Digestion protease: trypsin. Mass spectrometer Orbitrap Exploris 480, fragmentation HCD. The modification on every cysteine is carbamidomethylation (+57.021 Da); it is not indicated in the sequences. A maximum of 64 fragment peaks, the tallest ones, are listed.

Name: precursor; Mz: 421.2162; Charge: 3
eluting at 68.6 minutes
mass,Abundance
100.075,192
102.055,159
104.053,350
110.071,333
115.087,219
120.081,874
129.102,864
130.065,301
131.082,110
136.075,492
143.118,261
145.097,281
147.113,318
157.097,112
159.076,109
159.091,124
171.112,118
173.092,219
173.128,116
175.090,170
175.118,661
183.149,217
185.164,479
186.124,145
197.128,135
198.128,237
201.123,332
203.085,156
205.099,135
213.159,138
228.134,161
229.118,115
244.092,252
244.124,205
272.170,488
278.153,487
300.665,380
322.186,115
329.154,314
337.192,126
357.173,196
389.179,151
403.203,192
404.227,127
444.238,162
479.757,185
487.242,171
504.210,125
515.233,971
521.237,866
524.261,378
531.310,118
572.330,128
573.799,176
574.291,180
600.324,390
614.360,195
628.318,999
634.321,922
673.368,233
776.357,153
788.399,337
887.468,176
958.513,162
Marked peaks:
ion	m/z
y1	175.118
y2	322.186
y4	572.330
y5	673.368
y5++	337.192
y6	788.399
y7	887.468
y7++	444.238
y8	958.513
y8++	479.757
b2	173.092
y4-NH3++	278.153
a2	145.097
immonium M	104.053
immonium H	110.071
immonium F	120.081
Best hit: ATMAVDTHIFR (almost certain, 99%)
Modifications: none
Chemical formula: C55H88N16O16S
Mass error: -1.4 ppm
Cleavages seen: 8 of 10
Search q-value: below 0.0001
Apparently also in the isolation window: GRDWIINEMK, charge 3, m/z 421.22; its peaks: y1 147.113, b3 329.154, b4 515.233, y4 521.237, b5 628.318, y5 634.321